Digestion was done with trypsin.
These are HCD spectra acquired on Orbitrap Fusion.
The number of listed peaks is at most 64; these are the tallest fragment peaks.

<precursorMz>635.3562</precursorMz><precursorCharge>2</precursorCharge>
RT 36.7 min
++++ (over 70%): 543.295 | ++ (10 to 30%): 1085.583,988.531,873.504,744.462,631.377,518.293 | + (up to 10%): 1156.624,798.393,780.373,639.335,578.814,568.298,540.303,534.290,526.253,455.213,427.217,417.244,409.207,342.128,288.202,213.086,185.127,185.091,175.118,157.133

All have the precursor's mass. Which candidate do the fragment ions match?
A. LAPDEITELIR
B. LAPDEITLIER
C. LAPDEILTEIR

LAPDEILTEIR, labeled C. Matched fragment ions of the b and y series: 13 for A, 13 for B and 15 for C.

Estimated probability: 0.99
Fragment annotation:
* 157.133 = a2
* 175.118 = y1
* 185.091 = int PD-CO
* 185.127 = b2
* 213.086 = int PD
* 288.202 = y2
* 342.128 = int PDE
* 417.244 = y3
* 455.213 = int PDEI
* 518.293 = y4
* 526.253 = b5
* 534.290 = y9-H2O²⁺
* 543.295 = y9²⁺
* 568.298 = int PDEIL
* 578.814 = y10²⁺
* 631.377 = y5
* 639.335 = b6
* 744.462 = y6
* 873.504 = y7
* 988.531 = y8
* 1085.583 = y9
* 1156.624 = y10